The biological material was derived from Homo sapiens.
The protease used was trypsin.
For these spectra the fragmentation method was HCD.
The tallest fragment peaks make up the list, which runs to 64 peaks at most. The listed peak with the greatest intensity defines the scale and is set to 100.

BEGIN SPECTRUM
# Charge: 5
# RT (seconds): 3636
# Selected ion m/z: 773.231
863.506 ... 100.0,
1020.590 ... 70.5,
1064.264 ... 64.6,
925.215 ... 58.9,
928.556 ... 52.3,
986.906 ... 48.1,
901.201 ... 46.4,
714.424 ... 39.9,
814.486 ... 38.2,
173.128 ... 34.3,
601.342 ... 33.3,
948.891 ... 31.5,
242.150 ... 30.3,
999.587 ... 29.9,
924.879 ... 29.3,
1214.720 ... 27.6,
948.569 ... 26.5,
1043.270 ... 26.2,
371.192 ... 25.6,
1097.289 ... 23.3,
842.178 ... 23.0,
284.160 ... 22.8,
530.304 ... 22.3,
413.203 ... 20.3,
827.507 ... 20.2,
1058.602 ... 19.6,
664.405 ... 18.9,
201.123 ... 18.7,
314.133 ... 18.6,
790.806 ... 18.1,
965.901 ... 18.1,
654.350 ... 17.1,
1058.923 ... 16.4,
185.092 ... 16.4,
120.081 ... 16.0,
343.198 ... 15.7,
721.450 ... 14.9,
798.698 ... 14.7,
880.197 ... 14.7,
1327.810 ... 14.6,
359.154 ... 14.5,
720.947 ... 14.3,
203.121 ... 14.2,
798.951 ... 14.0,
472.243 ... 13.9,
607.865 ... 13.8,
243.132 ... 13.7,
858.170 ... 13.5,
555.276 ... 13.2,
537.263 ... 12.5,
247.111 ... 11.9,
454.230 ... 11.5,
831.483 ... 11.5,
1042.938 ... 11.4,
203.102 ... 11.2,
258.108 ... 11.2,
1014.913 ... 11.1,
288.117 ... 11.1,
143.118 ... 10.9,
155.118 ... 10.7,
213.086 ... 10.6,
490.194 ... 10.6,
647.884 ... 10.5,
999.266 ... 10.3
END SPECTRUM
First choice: AGIETTVMTDAAIFAVM[Oxidation]SRVNKVIIGTKTILANGALR 0.65; alternatively AGIETTVM[Oxidation]TDAAIFAVMSRVNKVIIGTKTILANGALR 0.30
Protein match: Translation initiation factor eIF2B subunit beta (EIF2B2, P49770)
Location: 210-246
Protein's organism: Homo sapiens
Measured neutral mass: 3861.119 Da
What each peak is for the first candidate: y5 = 530.304, y6 = 601.342, y7 = 714.424, y8 = 827.507, y9 = 928.556, y12 = 1214.720, y12²⁺ = 607.865, y13 = 1327.810, y13²⁺ = 664.405, y14²⁺ = 720.947, y22³⁺ = 790.806, y23³⁺ = 814.486, y24³⁺ = 863.506, y25³⁺ = 901.201, y26³⁺ = 924.879, y27³⁺ = 948.569, y28³⁺ = 986.906, y29³⁺ = 1020.590, y30³⁺ = 1064.264, y31³⁺ = 1097.289, b3 = 242.150, b4 = 371.192, b5 = 472.243, b5-H2O = 454.230, b6-H2O = 555.276, b7-H2O = 654.350, a4 = 343.198, internal TV-CO = 173.128, internal TT-H2O = 185.092, internal TV = 201.123, internal TT = 203.102, internal IE = 243.132, internal VM[Oxidation] = 247.111, internal DAA = 258.108, internal TDA = 288.117, internal TDAA = 359.154, imm F = 120.081, y14²⁺ M+1 = 721.450, y26³⁺ M+1 = 925.215